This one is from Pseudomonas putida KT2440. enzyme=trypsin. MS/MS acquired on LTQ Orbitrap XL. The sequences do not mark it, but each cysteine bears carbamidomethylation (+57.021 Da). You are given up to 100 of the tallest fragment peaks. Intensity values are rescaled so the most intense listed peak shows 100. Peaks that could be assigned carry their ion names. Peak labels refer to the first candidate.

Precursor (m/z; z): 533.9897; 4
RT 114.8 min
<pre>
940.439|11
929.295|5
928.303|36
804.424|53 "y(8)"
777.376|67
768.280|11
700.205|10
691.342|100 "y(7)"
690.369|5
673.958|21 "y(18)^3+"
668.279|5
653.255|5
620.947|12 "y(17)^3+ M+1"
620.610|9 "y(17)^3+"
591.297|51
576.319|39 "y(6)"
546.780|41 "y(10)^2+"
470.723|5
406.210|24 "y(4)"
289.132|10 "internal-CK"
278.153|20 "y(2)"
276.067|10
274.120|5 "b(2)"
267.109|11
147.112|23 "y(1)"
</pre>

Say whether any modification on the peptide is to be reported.
Negative.

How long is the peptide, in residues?
Number of residues: 19.

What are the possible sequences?
LCDGDHDIDCKIDGIGAMK
Certainty: 0.99
Other candidates: -

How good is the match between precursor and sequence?
Calc. m/z 533.9907, error -1.9 ppm.

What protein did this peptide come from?
Protein YjdM (yjdM, Q88Q12), residues 86 to 104.

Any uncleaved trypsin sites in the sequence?
1, after K11.

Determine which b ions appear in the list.
b2.